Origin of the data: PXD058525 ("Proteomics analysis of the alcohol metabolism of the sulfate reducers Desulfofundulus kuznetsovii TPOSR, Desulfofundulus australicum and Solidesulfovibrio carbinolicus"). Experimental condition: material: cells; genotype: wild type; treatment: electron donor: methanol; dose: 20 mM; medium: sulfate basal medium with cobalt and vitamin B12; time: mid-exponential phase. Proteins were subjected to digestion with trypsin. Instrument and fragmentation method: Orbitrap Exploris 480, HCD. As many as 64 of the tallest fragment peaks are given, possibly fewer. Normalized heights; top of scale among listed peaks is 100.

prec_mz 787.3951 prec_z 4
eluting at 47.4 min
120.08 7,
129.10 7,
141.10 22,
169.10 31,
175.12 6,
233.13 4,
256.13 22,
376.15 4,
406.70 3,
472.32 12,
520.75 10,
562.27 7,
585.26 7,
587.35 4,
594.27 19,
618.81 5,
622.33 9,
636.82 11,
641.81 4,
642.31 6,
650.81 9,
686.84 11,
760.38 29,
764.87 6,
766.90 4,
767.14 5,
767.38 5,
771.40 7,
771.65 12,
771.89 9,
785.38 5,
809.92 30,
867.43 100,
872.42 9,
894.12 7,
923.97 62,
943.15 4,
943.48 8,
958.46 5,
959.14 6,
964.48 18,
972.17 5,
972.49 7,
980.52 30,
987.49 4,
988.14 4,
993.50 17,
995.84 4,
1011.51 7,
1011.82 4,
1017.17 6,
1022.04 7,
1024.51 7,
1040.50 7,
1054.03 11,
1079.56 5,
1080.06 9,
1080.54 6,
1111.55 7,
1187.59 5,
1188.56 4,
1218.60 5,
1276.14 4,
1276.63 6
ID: PASPDKDTLDM(+15.99)LLDVFEQEQRDDLIAR
ID confidence: confident
Also possible: none
Formula: C134H216N36O49S
Explained intensity: 75%
Bonds covered: 18 of 26
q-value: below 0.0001
Protein: Iron-sulfur cluster assembly scaffold protein (C3Y92_04260, A0A4P6HI67)
Location: 2-28
Measured neutral mass: 3145.551 Da
Order not fixed by the main ion series: P4-K6, Q18-D22, L24-A26
Labelled peaks: 867.43 y(14)^2+, 923.97 y(15)^2+, 169.10 b(2), 809.92 y(13)^2+, 980.52 y(16)^2+, 760.38 y(12)^2+, 141.10 a(2), 256.13 b(3), 594.27 b(11)^2+, 964.48 y(24)^3+, 993.50 y(25)^3+, 771.65 p-CH4SO^4+ isotope, 472.32 y(4), 1054.03 y(17)^2+, 686.84 y(11)^2+, 520.75 b(10)^2+, 622.33 y(10)^2+, 650.81 b(12)^2+, 585.26 b(11)-H2O^2+, 1111.55 y(18)^2+, 1040.50 b(10), 771.40 p-CH4SO^4+, 120.08 immonium F, 764.87 b(14)^2+, 175.12 y(1), 1276.63 y(21)^2+ isotope, 1017.17 y(26)^3+, 642.31 b(12)-NH3^2+, 1218.60 y(20)^2+, 587.35 y(5), 376.15 LDM(+15.99) internal, 641.81 b(12)-H2O^2+, 1276.14 y(21)^2+, 406.70 b(8)^2+